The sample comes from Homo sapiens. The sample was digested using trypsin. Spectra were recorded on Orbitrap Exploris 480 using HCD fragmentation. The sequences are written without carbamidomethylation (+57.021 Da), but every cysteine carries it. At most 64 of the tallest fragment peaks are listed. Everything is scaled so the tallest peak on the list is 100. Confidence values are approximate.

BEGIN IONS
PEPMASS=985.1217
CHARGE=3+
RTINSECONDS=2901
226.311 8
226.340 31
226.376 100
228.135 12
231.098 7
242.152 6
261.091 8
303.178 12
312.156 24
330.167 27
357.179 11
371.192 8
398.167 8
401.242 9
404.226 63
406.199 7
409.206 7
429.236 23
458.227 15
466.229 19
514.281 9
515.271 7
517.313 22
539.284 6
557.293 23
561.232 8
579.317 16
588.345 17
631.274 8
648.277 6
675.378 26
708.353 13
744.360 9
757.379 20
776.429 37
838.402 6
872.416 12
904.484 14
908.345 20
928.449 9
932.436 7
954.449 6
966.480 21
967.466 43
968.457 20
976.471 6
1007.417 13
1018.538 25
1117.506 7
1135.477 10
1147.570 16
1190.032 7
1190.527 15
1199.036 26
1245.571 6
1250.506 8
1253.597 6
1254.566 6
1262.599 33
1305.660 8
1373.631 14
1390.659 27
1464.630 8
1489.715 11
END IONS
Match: VTEVQPGDQYSMEVQDENQTSAITQR (confidence 99%)
Mods: none
Chemical formula: C121H193N35O49S
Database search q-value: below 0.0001
From protein: Protein TANC2 (TANC2, Q9HCD6)
Position in protein: 102-127
Taxon: Homo sapiens
Measured neutral mass: 2952.343 Da
Annotation: 228.135 = internal VQ, 231.098 = internal TE, 261.091 = internal ME, 303.178 = y2, 312.156 = b3-H2O, 330.167 = b3, 357.179 = internal EVQ, 398.167 = internal QPGD, 401.242 = a4, 404.226 = y3, 429.236 = b4, 458.227 = internal TEVQ, 517.313 = y4, 539.284 = b5-H2O, 557.293 = b5, 561.232 = internal PGDQY, 588.345 = y5, 675.378 = y6, 776.429 = y7, 904.484 = y8, 954.449 = b9, 1018.538 = y9, 1117.506 = b10, 1147.570 = y10, 1190.032 = y21-H2O(2+), 1190.527 = y21-NH3(2+), 1199.036 = y21(2+), 1245.571 = y11-NH3, 1254.566 = y22-NH3(2+), 1262.599 = y11, 1373.631 = y12-NH3, 1390.659 = y12, 1464.630 = b13, 1489.715 = y13